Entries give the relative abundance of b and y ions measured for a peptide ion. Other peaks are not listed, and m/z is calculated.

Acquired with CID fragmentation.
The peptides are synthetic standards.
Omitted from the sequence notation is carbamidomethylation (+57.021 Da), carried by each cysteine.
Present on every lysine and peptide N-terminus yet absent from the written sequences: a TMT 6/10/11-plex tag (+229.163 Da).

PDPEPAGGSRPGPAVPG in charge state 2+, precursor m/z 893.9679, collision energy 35
1614.844|1 b15
1347.685|4 b12
1345.686|100 y15
1193.611|2 b10
1119.591|20 y13
951.501|2 y11
856.452|4 b16²⁺
837.458|1 y9
836.435|3 b6
807.925|40 b15²⁺
765.398|1 b5
758.391|7 b14²⁺
750.426|2 y8
730.860|2 y16²⁺
722.873|3 b13²⁺
668.345|9 b4
597.309|2 b10²⁺
442.250|75 b2

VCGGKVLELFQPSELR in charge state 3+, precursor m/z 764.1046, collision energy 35
1689.976|3 b11
1561.918|3 b10
1414.849|3 b9
1330.737|6 y11
1301.765|3 b8
1231.668|14 y10
1172.723|2 b7
1118.584|16 y9
1059.639|14 b6
1058.597|27 b15²⁺
1002.055|43 b14²⁺
989.541|39 y8
981.538|34 y15²⁺
960.570|2 b5
937.534|9 b13²⁺
901.522|20 y14²⁺
894.018|2 b12²⁺
876.457|30 y7
873.012|7 y13²⁺
845.492|98 b11²⁺
844.501|4 y12²⁺
781.462|29 b10²⁺
729.389|17 y6
707.928|83 b9²⁺
651.386|100 b8²⁺
603.312|3 b4
601.330|40 y5
586.865|42 b7²⁺
546.291|3 b3
530.323|31 b6²⁺
504.278|2 y4
489.269|6 b2
480.789|24 b5²⁺
329.239|12 b1
301.169|7 y5²⁺
288.203|32 y2

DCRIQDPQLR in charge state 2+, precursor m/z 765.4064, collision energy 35
1355.694|2 b9
1185.616|1 y9
1017.498|86 b6
756.400|5 y6
593.311|33 y9²⁺
513.314|100 y4
509.253|2 b6²⁺
345.197|1 b1

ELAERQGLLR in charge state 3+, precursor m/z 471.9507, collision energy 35
1126.642|2 b8
672.377|38 b4
620.367|83 b9²⁺
586.367|33 y5
563.825|100 b8²⁺
543.334|41 b3
528.320|45 y9²⁺
507.283|24 b7²⁺
478.772|3 b6²⁺
458.309|41 y4
436.259|4 y7²⁺
414.742|40 b5²⁺
401.287|7 y3
371.738|51 y6²⁺
359.213|33 b1
288.203|8 y2
201.147|1 y3²⁺
175.119|29 y1

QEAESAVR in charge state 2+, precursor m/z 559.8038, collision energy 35
944.489|54 b7
845.420|66 b6
774.383|19 b5
761.379|31 y7
687.351|89 b4
632.336|41 y6
487.271|52 b2
432.257|100 y4
381.193|3 y7²⁺
358.229|22 b1
345.224|3 y3
274.187|4 y2
216.632|3 y4²⁺
175.119|24 y1